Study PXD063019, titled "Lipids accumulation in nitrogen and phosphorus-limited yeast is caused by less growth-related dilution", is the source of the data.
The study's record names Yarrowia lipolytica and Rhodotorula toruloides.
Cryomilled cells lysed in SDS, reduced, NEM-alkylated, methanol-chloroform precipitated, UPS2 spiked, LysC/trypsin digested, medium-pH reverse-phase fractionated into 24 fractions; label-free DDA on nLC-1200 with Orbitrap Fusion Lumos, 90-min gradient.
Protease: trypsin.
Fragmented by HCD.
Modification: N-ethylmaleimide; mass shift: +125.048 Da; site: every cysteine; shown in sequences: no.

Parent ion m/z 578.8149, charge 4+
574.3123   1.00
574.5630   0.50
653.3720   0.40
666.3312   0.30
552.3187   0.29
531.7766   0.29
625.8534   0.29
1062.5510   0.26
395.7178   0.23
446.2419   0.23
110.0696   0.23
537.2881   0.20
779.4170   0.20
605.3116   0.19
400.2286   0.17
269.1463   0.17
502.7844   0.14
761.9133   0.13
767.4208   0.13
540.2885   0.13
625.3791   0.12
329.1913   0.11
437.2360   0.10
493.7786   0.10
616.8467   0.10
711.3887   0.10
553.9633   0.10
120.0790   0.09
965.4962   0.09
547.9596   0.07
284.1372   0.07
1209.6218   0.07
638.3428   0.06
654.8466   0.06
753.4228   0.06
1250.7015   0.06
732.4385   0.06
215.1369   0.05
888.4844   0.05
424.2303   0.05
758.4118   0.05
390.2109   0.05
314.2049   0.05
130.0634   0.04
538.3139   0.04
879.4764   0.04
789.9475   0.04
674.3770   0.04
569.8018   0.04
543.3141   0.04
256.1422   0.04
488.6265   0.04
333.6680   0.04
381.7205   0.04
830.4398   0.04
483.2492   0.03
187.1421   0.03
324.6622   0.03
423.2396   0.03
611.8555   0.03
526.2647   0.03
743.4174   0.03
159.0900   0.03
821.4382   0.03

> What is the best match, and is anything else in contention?
RGSAPALHTLVFPWLEHAGPR
Match confidence: firm, 99%

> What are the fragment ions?
110.0696,immonium H
120.0790,immonium F
159.0900,immonium W
187.1421,internal-TL-CO
215.1369,internal-TL
269.1463,y5++
284.1372,b3-NH3
314.2049,internal-TLV
324.6622,y6-H2O++
329.1913,y3
333.6680,y6++
390.2109,y7++
395.7178,b8++
400.2286,y4
437.2360,b9-H2O++
446.2419,b9++
483.2492,y8++
493.7786,b10-H2O++
502.7844,b10++
526.2647,internal-PWLE
531.7766,y9++
537.2881,y5
540.2885,b6
543.3141,b11-H2O++
552.3187,b11++
553.9633,y14+++
574.3123,precursor-H2O++++
574.5630,precursor-NH3++++
605.3116,y10++
616.8467,b12-H2O++
625.3791,a7
625.8534,b12++
638.3428,b17+++
653.3720,b7
654.8466,y11++
666.3312,y6
674.3770,b13++
711.3887,y12++
758.4118,b14-H2O++
761.9133,y13++
767.4208,b14++
779.4170,y7
821.4382,y14-H2O++
830.4398,y14++
879.4764,b16-H2O++
888.4844,b16++
965.4962,y8
1062.5510,y9
1209.6218,y10
1250.7015,b12

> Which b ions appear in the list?
b6, b7, b8, b9, b10, b11, b12, b13, b14, b16 and b17.

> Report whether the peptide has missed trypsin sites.
1 skipped, after R1.

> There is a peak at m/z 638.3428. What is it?
The identity of the m/z 638.3428 peak is b17+++: the first 17 residues (RGSAPALHTLVFPWLEH), charge 3+.

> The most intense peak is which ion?
You are looking at precursor-H2O++++ at m/z 574.3123, which corresponds to the whole peptide after loss of water.